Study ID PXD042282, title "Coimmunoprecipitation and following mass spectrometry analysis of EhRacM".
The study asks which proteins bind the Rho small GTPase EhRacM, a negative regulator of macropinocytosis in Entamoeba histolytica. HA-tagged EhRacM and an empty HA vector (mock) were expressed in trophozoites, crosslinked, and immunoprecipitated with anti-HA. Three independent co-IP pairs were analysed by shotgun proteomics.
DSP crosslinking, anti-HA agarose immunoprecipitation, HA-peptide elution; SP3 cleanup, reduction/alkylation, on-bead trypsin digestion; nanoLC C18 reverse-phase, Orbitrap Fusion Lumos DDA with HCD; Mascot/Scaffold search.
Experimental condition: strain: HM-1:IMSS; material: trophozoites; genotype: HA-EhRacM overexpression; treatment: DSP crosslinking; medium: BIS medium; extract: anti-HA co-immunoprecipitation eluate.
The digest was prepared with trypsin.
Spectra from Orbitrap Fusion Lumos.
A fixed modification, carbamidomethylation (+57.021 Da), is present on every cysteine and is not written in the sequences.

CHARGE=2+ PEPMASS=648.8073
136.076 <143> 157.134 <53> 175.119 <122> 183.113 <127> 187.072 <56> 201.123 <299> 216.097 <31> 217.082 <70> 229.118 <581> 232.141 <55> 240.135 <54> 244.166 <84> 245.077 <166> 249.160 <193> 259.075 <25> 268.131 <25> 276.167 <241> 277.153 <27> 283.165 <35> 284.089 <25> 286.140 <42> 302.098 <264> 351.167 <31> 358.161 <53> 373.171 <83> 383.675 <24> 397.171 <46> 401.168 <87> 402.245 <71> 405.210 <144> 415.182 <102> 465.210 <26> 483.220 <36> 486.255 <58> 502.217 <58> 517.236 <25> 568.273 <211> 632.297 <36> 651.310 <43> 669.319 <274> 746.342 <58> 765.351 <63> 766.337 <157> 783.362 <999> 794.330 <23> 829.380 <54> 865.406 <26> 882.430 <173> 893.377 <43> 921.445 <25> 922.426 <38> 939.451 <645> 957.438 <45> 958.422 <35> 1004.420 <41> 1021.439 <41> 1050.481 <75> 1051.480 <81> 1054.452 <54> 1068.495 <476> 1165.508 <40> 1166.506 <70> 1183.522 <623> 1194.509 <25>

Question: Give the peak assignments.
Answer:
175.119 y1 +R
276.167 y2 +T
405.210 y3 +E
568.273 y4 +Y
669.319 y5 +T
783.362 y6 +N
882.430 y7 +V
939.451 y8 +G
1068.495 y9 +E
1183.522 y10 +D
229.118 b2 +ID
358.161 b3 +E
415.182 b4 +G
1021.439 b9
651.310 y5-H2O
765.351 y6-H2O
766.337 y6-NH3
383.675 y6-NH3++
865.406 y7-NH3
921.445 y8-H2O
922.426 y8-NH3
1050.481 y9-H2O
1165.508 y10-H2O
1166.506 y10-NH3
397.171 b4-H2O
1004.420 b9-NH3
201.123 a2
187.072 int EG
216.097 int NT
217.082 int DE-CO
245.077 int DE
268.131 int EGV-H2O
284.089 int DEG-H2O
286.140 int EGV
302.098 int DEG
401.168 int DEGV
136.076 imm Y
1051.480 y9-H2O 13C

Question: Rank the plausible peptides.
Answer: IDEGVNTYETR, secure
Looks chimeric with: YIQM(ox)NDDGIGR [z=2] - y2 232.141, b2 277.153, y4 402.245, y6 632.297, y7 746.342, y8 893.377